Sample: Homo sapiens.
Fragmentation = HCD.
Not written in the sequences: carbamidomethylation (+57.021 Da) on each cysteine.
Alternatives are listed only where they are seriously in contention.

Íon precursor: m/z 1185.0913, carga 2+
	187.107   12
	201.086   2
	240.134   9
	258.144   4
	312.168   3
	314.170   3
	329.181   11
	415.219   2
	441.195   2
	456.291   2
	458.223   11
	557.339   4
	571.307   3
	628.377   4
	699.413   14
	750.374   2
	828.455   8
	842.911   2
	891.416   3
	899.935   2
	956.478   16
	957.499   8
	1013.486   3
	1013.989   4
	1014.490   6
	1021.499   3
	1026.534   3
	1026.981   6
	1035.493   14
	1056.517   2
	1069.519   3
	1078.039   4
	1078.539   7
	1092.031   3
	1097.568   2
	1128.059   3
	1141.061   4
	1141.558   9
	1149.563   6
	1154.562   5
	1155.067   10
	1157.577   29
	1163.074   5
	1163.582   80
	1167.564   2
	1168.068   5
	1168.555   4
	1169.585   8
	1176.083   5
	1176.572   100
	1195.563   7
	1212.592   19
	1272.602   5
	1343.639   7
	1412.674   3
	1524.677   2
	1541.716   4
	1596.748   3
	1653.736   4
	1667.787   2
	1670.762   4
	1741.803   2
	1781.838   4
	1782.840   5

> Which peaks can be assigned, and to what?
y2 +PA 187.107
y4 +RI 456.291
y5 +T 557.339
y6 +A 628.377
y7 +A 699.413
y8 +E 828.455
y9 +E 957.499
y11 +AE 1157.577
y12 +D 1272.602
y13 +A 1343.639
y14^2+ +R 750.374
y16^2+ +AN 842.911
y17^2+ +N 899.935
y18^2+ +I 956.478
y20^2+ +AE 1056.517
b2 +[+43.0058]-TL 258.144
b3 +A 329.181
b4 +E 458.223
b5 +I 571.307
b9 1026.534
b10 +A 1097.568
b11 +D 1212.592
b13 +AE 1412.674
b14 +E 1541.716
b15 +E 1670.762
b16 +A 1741.803
b19^2+ +ATR 1035.493
b20^2+ +I 1092.031
y10-17 1069.519
y15-17 1596.748
y16-17 1667.787
y17-17 1781.838
y17-17^2+ 891.416
b2-18 240.134
b11-17 1195.563
b14-17 1524.677
b15-17 1653.736
b19-17^2+ 1026.981
p-18^2+ 1176.083
p-17^2+ 1176.572
internal AE 201.086
internal LAE 314.170
y17-17 iso1 1782.840

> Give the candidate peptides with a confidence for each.
1. [+43.0058]-TLAEINANRADAEEEAATRIPA (0.99)

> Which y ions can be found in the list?
y2, y4, y5, y6, y7, y8, y9, y11, y12, y13, y14, y16, y17, y18 and y20.

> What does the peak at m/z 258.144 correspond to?
You are looking at b2 at m/z 258.144, which corresponds to the first 2 residues (TL), charge 1+.

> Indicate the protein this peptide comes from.
Cytoplasmic dynein 1 intermediate chain 2 (DYNC1I2, Q13409), residues 617 to 638.